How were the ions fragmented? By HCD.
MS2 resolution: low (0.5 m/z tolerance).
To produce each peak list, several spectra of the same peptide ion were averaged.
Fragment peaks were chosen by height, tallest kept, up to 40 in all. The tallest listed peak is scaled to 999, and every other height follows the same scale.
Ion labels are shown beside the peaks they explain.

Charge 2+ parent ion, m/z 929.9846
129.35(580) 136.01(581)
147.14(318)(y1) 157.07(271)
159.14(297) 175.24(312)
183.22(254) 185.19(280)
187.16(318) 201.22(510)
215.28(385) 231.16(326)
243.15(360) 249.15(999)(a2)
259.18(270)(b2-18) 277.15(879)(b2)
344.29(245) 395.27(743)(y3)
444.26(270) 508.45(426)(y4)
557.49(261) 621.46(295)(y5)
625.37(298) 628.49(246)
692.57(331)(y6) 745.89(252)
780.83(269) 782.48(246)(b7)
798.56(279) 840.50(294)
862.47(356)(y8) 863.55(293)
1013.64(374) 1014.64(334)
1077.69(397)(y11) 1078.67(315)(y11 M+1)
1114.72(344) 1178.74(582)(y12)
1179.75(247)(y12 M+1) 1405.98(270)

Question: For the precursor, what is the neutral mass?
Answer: 1857.955 Da, found by subtracting 1.00728 from the m/z and multiplying the difference by 2.

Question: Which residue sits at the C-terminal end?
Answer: Lysine, symbol K.

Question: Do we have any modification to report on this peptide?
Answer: Yes, this peptide carries oxidation on M17.

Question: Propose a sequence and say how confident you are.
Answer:
1) EFISGFTGSAGLALITM[Oxidation]K | 99%

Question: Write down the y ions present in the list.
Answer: y1, y3, y4, y5, y6, y8, y11 and y12.

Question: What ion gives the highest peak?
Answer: m/z 249.15 = a2; the first 2 residues (EF), charge 1+, minus CO.